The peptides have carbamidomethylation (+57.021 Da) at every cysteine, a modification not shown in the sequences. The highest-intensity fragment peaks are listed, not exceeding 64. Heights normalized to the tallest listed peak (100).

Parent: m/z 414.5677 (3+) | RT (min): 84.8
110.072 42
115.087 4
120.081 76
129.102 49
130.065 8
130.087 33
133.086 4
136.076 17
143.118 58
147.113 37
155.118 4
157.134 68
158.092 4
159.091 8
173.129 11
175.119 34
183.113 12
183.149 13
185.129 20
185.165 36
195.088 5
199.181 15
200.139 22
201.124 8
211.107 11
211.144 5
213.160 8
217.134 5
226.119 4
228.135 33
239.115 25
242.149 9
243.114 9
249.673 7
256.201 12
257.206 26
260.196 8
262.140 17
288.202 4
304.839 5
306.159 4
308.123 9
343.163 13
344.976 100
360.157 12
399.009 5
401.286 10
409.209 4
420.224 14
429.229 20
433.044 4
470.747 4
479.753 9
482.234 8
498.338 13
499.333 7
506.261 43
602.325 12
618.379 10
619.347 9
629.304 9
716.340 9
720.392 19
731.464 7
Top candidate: ALVTHTLPFDK
Chance of being right: 0.99
Close rivals: nothing close
Modifications: none
Elemental formula: C58H92N14O16
Monoisotopic mass: 1240.6816 Da
Protein match: All-trans-retinol dehydrogenase [NAD(+)] ADH4 (ADH4, P08319)
Residues: 350-360
Taxon: Homo sapiens
Annotation: imm H = 110.07 | imm F = 120.08 | y1-H2O = 129.10 | y1-NH3 = 130.09 | y1 = 147.11 | a2 = 157.13 | b2 = 185.13 | a3 = 256.20 | y2 = 262.14 | int PFD = 360.16 | y3 = 409.21 | y7-H2O(2+) = 420.22 | y7(2+) = 429.23 | y8-H2O(2+) = 470.75 | y8(2+) = 479.75 | y4 = 506.26 | y5-NH3 = 602.33 | y5 = 619.35 | y6 = 720.39

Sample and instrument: In terms of species, the sample is from Homo sapiens. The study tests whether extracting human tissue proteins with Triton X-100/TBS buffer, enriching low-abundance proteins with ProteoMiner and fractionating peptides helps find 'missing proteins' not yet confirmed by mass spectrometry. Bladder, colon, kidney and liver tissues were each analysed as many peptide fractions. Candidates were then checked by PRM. Recorded for this sample: material: liver tissue; method: LC-MS/MS, Q Exactive HF. Fragmentation = HCD.